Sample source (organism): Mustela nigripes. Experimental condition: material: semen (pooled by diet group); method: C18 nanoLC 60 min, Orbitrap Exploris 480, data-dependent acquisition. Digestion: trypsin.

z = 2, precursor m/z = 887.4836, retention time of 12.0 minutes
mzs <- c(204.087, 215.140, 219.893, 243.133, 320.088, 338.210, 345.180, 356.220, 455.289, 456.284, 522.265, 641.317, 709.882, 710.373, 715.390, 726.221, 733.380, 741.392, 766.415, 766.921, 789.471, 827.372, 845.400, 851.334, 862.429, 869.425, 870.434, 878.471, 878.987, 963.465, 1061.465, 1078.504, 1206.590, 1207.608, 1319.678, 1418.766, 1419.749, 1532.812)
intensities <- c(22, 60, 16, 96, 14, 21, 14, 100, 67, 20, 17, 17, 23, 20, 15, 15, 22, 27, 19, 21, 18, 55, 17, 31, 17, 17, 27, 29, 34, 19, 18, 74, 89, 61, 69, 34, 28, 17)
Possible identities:
* EIIVIKDTEKQDQSK: high
Mods: none; Molecular formula: C76H132N20O28; Monoisotopic mass: 1772.9520 Da; Share of listed intensity explained: 67%; Protein match: A-kinase anchor protein 4 (AKAP4, A0A8U0MUB6); Protein positions: 69-83; Precursor neutral mass: 1772.953 Da; Residues the ladder does not order: E1-I2, K10-K15
What each peak is: 215.14 [a2] | 243.13 [b2] | 338.21 [b3-H2O] | 345.18 [y3-NH3] | 356.22 [b3] | 455.29 [b4] | 456.28 [internal-VIKD] | 709.88 [y12 2+] | 733.38 [y6] | 766.42 [y13 2+] | 766.92 [y13 2+ isotope] | 845.40 [y7-NH3] | 862.43 [y7] | 878.47 [parent-H2O 2+] | 878.99 [parent-NH3 2+] | 963.47 [y8] | 1061.47 [y9-NH3] | 1078.50 [y9] | 1206.59 [y10] | 1319.68 [y11] | 1418.77 [y12]